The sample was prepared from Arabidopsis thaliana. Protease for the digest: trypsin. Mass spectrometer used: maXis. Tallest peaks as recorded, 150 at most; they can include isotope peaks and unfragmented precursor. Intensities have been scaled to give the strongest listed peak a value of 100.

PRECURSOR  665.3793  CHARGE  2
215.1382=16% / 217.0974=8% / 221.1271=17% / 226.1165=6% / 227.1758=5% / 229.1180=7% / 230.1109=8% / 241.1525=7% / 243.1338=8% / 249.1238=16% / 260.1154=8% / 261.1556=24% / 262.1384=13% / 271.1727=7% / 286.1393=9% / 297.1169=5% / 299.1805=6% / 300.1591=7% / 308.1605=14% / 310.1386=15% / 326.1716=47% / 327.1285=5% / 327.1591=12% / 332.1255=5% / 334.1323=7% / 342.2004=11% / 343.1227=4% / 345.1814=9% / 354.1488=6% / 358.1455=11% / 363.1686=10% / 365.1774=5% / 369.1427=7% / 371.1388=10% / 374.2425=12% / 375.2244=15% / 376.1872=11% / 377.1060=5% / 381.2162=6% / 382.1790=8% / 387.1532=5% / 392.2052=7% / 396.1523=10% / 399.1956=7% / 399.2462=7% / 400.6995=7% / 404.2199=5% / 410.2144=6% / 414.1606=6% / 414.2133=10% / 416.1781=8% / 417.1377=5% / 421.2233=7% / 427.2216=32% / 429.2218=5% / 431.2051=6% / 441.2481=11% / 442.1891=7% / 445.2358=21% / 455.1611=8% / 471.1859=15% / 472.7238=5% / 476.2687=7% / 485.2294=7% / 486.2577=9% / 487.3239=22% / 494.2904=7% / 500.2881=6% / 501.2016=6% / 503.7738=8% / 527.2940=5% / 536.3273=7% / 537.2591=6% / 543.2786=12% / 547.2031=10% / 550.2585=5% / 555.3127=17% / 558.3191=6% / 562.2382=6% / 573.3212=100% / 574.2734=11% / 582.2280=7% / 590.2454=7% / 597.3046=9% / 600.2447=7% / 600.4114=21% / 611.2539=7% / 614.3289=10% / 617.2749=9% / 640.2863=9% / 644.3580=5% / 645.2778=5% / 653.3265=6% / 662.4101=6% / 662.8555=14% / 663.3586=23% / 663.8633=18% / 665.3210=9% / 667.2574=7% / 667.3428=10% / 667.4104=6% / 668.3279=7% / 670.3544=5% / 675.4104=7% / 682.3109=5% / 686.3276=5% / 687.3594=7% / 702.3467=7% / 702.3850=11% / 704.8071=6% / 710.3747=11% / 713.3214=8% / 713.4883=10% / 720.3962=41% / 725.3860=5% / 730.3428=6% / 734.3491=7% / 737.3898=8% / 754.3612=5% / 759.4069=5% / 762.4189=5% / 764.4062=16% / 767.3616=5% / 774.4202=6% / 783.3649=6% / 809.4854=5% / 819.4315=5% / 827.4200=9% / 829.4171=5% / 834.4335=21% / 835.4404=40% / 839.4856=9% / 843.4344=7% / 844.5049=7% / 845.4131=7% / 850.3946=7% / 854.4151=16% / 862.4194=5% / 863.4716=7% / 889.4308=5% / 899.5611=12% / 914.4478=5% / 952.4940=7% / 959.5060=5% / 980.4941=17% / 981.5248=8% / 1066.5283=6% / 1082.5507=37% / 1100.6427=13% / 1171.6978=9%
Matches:
#1 SAASNWLLLINK: fairly confident
Formula: C61H100N16O17; Monoisotopic mass: 1328.7452 Da; Mass error: -0.9 ppm; Share of listed intensity explained: 11%; Bond coverage: 8 of 11; Residues whose order the peaks leave open: S1-A2, S4-N5, N11-K12
Fragment annotation: 230.11 [b(3)], 261.16 [y(2)], 374.24 [y(3)], 414.16 [b(5)-NH3], 487.32 [y(4)], 600.24 [b(6)-NH3], 600.41 [y(5)], 617.27 [b(6)], 713.32 [b(7)-NH3], 713.49 [y(6)], 730.34 [b(7)], 843.43 [b(8)], 899.56 [y(7)], 1100.64 [y(9)], 1171.70 [y(10)]